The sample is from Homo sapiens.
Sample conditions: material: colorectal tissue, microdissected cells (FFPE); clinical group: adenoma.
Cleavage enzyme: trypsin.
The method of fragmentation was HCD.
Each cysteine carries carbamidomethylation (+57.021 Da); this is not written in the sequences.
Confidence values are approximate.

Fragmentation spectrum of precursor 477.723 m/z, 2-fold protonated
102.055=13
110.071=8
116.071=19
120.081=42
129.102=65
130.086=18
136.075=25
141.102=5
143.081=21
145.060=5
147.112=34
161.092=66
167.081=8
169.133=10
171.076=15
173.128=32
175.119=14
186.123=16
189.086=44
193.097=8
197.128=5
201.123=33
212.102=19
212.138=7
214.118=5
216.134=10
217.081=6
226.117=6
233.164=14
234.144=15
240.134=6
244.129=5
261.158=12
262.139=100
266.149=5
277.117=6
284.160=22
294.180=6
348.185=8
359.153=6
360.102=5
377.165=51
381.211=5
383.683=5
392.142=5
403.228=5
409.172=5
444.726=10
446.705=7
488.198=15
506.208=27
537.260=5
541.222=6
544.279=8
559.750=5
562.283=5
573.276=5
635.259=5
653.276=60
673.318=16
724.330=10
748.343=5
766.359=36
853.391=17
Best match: TSLFEN[Deamidated]DK (99%)
Matched intensity: 70%
Backbone bonds with an ion: 7 of 7
From protein: Leucine zipper protein 1 (LUZP1, Q86V48)
Protein positions: 702-709
Precursor neutral mass: 953.431 Da
Interpreted peaks: 102.055 is immonium E, 120.081 is immonium F, 129.102 is y1-H2O, 130.086 is y1-NH3, 147.112 is y1, 161.092 is a2, 171.076 is b2-H2O, 173.128 is internal SL-CO, 189.086 is b2, 201.123 is internal SL, 233.164 is internal LF-CO, 244.129 is y2-H2O, 261.158 is internal LF, 262.139 is y2, 277.117 is internal FE, 284.160 is b3-H2O, 359.153 is y3-H2O, 360.102 is internal EN[Deamidated]D, 377.165 is y3, 383.683 is y6 2+, 392.142 is internal FEN[Deamidated], 488.198 is y4-H2O, 506.208 is y4, 635.259 is y5-H2O, 653.276 is y5, 748.343 is y6-H2O, 766.359 is y6, 853.391 is y7